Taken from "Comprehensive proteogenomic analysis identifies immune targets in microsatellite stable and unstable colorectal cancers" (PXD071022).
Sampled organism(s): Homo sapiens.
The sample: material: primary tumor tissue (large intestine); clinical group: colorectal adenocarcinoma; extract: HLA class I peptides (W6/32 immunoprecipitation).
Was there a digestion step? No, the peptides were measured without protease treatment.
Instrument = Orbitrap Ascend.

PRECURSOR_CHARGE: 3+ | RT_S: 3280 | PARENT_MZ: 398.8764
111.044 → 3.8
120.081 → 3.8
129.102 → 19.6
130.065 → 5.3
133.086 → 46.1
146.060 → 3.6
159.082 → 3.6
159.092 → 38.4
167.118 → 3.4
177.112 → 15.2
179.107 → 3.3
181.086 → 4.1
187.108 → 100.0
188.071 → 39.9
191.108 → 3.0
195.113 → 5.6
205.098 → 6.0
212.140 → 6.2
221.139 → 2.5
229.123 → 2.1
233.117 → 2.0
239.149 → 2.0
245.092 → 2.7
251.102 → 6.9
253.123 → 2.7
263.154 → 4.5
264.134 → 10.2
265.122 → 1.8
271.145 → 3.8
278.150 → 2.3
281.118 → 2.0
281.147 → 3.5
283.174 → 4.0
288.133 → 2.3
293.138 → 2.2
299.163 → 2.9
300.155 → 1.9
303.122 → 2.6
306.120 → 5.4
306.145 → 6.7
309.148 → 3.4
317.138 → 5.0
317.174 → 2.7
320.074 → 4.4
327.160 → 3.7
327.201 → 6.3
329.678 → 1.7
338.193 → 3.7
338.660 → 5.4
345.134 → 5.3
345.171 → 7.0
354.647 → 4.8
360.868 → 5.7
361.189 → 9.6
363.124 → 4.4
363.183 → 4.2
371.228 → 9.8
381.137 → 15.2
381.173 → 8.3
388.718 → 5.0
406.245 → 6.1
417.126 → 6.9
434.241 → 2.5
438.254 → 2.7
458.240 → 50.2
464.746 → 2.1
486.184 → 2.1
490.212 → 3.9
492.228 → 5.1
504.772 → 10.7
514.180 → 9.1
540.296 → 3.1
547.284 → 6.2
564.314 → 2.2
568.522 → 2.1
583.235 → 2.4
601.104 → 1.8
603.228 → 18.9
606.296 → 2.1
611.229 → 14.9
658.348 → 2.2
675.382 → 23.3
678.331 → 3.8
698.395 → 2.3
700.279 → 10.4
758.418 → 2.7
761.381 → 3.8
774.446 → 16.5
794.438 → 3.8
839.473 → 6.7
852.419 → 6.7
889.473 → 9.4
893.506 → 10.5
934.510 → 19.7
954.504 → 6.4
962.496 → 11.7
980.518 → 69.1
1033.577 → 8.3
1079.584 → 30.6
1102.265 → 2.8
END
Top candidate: DVKRMMKTW, firm
Theoretical neutral mass: 1193.6049 Da
Error: +2.0 ppm
Explained intensity: 33%
Bond coverage: 6 of 8
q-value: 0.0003
Species: Homo sapiens
Identified fragments:
y1: 205.098
y2: 306.145
y3: 434.241
y6: 852.419
y7: 980.518
y8: 1079.584
y8^2: 540.296
b6: 761.381
b7: 889.473
y2-H2O: 288.133
a2: 187.108
int. MKT: 361.189
int. MMKT: 492.228
int. KRMM: 547.284
immonium W: 159.092